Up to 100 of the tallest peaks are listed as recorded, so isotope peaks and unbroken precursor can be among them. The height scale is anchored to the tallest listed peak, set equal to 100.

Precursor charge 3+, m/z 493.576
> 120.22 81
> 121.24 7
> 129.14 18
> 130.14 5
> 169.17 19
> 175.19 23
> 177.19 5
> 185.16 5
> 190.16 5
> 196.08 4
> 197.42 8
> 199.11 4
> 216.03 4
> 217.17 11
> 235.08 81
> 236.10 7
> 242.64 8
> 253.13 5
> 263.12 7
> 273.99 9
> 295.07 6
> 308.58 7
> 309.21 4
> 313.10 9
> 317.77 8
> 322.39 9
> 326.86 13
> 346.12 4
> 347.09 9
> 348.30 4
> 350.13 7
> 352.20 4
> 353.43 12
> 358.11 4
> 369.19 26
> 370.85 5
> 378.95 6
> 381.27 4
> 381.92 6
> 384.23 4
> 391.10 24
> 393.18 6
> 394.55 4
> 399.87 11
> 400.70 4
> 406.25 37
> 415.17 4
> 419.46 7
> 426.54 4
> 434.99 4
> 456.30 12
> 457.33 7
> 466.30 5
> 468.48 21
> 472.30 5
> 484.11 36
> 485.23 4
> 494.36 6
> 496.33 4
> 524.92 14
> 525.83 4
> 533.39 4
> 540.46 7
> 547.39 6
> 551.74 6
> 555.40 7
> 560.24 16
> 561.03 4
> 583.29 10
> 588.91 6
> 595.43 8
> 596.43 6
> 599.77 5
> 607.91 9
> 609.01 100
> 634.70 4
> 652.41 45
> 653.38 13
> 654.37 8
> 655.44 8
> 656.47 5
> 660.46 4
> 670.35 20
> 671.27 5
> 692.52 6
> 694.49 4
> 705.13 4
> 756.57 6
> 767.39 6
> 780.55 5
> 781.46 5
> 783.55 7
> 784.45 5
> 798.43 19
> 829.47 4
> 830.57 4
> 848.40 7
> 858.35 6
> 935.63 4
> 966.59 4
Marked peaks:
| m/z | ion |
|---|---|
| 120.22 | imm F |
| 175.19 | y1 |
| 235.08 | a2 |
| 242.64 | y4²⁺ |
| 263.12 | b2 |
| 326.86 | y6-H2O²⁺ |
| 352.20 | y3-NH3 |
| 369.19 | y3 |
| 399.87 | y7²⁺ |
| 406.25 | y11³⁺ |
| 468.48 | y8²⁺ |
| 484.11 | y4 |
| 485.23 | y4 M+1 |
| 524.92 | y9²⁺ |
| 560.24 | y10²⁺ |
| 583.29 | y5 |
| 609.01 | y11²⁺ |
| 670.35 | y6 |
| 671.27 | y6 M+1 |
| 798.43 | y7 |
Interpretation: DFPALHQSVN[Deamidated]GHR
Est. probability: 0.99
Monoisotopic mass: 1477.7062 Da
Intensity explained: 49%

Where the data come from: Derived from Methylorubrum extorquens PA1. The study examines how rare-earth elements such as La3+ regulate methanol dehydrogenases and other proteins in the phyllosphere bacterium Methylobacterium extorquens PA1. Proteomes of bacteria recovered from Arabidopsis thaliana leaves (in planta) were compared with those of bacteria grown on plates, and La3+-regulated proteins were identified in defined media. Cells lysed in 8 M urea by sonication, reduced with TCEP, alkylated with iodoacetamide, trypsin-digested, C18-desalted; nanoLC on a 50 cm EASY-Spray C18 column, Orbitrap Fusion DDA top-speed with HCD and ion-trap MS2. Sample details: strain: PA1; material: bacterial cells. Proteins were proteolysed with trypsin. Mass spectrometer Orbitrap Fusion, fragmentation HCD. The fragment scans are low resolution (about ±0.5 m/z).